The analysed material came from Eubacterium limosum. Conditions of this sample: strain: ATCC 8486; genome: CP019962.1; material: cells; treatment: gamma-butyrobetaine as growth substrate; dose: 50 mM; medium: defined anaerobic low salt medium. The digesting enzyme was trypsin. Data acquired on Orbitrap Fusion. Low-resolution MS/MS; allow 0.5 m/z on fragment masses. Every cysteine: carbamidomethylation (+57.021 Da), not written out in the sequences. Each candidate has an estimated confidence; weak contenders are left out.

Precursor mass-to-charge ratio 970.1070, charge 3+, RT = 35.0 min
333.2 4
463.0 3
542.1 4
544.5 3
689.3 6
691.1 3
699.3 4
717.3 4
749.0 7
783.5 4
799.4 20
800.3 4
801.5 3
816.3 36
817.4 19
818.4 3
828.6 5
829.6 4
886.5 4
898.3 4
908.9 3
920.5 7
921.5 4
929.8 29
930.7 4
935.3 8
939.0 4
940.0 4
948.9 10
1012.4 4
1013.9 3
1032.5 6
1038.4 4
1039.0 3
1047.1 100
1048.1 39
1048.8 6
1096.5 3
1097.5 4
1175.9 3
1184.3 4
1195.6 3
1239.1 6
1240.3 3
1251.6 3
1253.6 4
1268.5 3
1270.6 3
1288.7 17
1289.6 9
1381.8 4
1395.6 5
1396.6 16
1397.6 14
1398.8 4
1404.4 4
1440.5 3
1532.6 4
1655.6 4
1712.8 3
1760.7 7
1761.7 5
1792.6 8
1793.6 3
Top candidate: MQNDLDVPVQISEEDYDDIQEVDAK (good)
PTMs: none; Chemical formula: C122H190N30O50S; Explained intensity: 56%; Backbone bonds with an ion: 10 of 24; Precursor neutral mass: 2907.299 Da
Annotation: y3 (333.2); y6 (689.3); b6-H2O (699.3); b6 (717.3); b7-NH3 (799.4); b7-NH3 iso1 (800.3); b7 (816.3); b7 iso1 (817.4); y14++ (828.6); b16-H2O++ (929.8); b16++ (939.0); y16++ (948.9); b9 (1012.4); y9 (1032.5); y18++ (1047.1); y19++ (1096.5); y10 (1195.6); b21++ (1239.1); b11 (1253.6); b22++ (1288.7); b24++ (1381.8); y14 (1655.6)